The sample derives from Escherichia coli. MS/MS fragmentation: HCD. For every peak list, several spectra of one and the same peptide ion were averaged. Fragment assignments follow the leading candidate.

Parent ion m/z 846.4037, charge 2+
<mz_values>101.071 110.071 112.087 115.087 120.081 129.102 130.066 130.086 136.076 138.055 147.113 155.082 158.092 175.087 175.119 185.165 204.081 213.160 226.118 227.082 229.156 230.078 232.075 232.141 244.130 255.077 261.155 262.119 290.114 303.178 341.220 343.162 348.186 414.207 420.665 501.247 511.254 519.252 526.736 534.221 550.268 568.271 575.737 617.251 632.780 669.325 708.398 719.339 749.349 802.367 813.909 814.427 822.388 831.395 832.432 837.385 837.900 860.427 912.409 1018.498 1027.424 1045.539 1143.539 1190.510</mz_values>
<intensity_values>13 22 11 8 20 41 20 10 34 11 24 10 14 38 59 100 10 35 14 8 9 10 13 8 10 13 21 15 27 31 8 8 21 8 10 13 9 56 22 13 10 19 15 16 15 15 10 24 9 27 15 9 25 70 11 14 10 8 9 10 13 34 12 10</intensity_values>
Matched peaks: 175.119 y1, 232.141 y2, 303.178 y3, 519.252 y5, 802.367 y8, 632.780 y12 2+, 213.160 b2, 341.220 b3, 158.092 y1-NH3, 414.207 y4-H2O, 501.247 y5-H2O, 617.251 y6-NH3, 575.737 y11-NH3 2+, 185.165 a2, 837.385 p-H2O 2+, 837.900 p-NH3 2+, 101.071 imm(Q), 112.087 imm(R-NH3)
Peptide call: IVQSPDVIPADSEAGR plus a potassium ion in place of a proton (+37.956 Da), site not determined
Estimated confidence: 0.99
Source protein: Protein YdgH (ydgH, P76177) | Location: 181-196 | Organism: Escherichia coli